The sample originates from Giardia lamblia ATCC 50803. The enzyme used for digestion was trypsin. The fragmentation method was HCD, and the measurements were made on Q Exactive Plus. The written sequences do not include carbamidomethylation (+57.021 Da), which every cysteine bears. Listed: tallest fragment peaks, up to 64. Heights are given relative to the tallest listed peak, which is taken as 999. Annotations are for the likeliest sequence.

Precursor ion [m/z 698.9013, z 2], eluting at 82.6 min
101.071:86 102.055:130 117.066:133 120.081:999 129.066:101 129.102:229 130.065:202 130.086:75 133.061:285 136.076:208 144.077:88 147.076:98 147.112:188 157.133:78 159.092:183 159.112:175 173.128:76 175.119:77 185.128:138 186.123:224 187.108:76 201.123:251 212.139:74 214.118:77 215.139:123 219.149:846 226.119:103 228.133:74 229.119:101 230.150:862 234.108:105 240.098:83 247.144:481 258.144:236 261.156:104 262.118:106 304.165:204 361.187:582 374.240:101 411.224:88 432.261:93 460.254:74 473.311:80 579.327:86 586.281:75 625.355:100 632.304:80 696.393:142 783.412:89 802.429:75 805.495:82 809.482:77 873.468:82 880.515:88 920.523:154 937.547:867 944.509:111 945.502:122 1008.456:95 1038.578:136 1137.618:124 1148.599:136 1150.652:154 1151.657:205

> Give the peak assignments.
133.061 -> y1, 937.547 -> y8, 1150.652 -> y10, 247.144 -> b2, 361.187 -> b3, 460.254 -> b4, 1038.578 -> b9, 1151.657 -> b10, 228.133 -> y2-18, 229.119 -> y2-17, 920.523 -> y8-17, 219.149 -> a2, 432.261 -> a4, 186.123 -> int. NV-28, 214.118 -> int. NV, 262.118 -> int. FN, 579.327 -> int. PLRPD, 120.081 -> imm. F

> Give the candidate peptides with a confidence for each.
VFNVPLRPDIIN
Est. probability: 99%

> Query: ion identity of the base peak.
Ion imm. F is the peak at m/z 120.081: the immonium ion of phenylalanine.

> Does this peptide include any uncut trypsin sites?
No missed cleavages.